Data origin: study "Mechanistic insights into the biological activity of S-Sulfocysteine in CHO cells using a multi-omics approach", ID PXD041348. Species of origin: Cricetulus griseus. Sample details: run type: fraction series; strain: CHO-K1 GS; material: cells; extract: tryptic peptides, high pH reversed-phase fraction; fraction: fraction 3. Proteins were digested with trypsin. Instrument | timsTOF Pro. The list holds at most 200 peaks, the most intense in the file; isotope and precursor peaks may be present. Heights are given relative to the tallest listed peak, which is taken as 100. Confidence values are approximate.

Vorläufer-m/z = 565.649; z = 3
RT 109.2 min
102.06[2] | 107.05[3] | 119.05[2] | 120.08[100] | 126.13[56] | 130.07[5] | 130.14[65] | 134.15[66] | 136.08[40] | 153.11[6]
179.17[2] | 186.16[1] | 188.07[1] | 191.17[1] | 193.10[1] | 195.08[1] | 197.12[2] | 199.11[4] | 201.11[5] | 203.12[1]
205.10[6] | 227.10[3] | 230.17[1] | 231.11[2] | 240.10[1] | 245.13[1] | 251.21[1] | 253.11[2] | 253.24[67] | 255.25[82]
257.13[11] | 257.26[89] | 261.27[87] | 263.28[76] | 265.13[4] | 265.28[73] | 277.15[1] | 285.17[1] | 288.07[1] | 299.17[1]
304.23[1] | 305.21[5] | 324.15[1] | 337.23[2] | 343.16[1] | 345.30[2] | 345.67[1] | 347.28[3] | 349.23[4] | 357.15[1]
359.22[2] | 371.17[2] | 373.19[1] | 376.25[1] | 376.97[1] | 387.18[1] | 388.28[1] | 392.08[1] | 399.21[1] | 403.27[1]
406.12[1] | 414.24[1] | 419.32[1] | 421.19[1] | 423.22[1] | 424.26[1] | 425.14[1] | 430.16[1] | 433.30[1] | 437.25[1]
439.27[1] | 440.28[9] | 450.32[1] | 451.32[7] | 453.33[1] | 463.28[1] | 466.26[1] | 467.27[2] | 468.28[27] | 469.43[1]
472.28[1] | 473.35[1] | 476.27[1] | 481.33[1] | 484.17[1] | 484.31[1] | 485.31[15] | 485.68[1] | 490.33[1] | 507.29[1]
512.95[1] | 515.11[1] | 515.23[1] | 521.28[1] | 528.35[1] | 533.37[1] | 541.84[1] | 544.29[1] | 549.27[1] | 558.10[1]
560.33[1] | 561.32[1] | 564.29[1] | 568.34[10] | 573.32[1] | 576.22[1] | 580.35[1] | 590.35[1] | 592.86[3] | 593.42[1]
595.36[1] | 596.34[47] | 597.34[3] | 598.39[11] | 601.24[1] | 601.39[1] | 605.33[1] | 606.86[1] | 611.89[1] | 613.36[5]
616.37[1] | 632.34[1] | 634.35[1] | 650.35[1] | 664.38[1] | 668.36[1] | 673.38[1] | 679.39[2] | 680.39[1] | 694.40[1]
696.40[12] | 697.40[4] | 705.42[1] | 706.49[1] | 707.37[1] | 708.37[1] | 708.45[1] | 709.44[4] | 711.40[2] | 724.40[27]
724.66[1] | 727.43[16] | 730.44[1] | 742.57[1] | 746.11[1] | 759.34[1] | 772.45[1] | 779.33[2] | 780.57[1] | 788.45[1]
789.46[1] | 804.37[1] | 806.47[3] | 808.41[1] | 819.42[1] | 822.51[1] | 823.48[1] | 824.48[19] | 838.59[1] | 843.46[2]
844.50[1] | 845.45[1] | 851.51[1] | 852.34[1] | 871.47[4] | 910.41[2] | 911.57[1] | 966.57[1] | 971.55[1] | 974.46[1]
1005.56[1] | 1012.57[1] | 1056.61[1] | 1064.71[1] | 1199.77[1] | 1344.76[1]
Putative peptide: [TMTpro]-YQQFPEFK[TMTpro] (confidence 99%)
Theoretical neutral mass: 1693.9325 Da; Intensity explained: 45%; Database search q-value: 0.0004; Measured neutral mass: 1693.925 Da; Residues the ladder does not order: none
What each peak is:
120.08 → imm F
126.13 → reporter ion
130.14 → reporter ion
134.15 → reporter ion
136.08 → imm Y
305.21 → whole tag
373.19 → QFP internal
440.28 → a_1
451.32 → y_1
468.28 → b_1
568.34 → a_2
596.34 → b_2
597.34 → b_2 isotope
598.39 → y_2
696.40 → a_3
697.40 → a_3 isotope
707.37 → b_3-NH3
708.37 → b_3-NH3 isotope
724.40 → b_3
727.43 → y_3
806.47 → y_4-H2O
824.48 → y_4
843.46 → a_4
871.47 → b_4
971.55 → y_5